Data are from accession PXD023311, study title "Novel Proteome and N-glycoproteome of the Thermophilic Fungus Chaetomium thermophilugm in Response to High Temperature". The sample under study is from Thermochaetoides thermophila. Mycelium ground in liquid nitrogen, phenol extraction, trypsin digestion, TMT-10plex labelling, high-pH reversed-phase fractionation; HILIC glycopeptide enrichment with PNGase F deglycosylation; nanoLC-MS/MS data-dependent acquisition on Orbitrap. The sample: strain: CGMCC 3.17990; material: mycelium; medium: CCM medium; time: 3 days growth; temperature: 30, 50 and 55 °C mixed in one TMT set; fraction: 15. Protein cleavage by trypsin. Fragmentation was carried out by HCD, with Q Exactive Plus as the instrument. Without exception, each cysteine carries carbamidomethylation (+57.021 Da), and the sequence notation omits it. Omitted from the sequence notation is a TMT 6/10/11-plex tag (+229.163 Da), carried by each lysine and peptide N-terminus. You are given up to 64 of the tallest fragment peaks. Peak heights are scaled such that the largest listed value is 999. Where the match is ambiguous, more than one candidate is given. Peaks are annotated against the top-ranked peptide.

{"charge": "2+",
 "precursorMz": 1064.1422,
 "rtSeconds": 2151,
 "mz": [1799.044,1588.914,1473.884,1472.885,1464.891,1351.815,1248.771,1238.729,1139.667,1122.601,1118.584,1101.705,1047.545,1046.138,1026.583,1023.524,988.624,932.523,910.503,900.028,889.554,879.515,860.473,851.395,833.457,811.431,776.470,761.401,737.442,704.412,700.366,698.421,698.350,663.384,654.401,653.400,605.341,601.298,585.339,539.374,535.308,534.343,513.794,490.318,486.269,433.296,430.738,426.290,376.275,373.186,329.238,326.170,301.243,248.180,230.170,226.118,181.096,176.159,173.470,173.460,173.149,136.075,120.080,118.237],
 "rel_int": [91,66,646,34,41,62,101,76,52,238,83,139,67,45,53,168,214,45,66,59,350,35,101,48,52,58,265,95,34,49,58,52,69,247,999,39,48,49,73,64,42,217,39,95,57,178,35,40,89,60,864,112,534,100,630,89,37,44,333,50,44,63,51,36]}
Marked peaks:
y1 376.275
y2 433.296
y3 534.343
y4 663.384
y5 776.470
y6 889.554
y7 988.624
y8 1101.705
y9 1248.771
y11 1473.884
y11++ 737.442
y12 1588.914
y14 1799.044
y14++ 900.028
b1 329.238
b2 426.290
b3 539.374
b4 654.401
b6 879.515
b7 1026.583
b8 1139.667
b9 1238.729
b10 1351.815
b11 1464.891
a1 301.243
internal PQ 226.118
internal PID 326.170
internal PQF 373.186
internal PQFL 486.269
internal PQFLV 585.339
internal PIDPQF 698.350
internal PQFLVL 698.421
imm. F 120.080
intact tag 230.170
Sequence: VPIDPQFLVLIETGK
Match confidence: confident, 99%
Modified residues: only the fixed ones
Molecular formula: C95[13C]8H169N19[15N]2O26
Precursor error: -2.7 ppm
Explained intensity: 75%
Bonds covered: 13 of 14
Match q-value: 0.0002
Species: Chaetomium thermophilum
Neutral mass: 2126.270 Da
Residues the ladder does not order: P5-Q6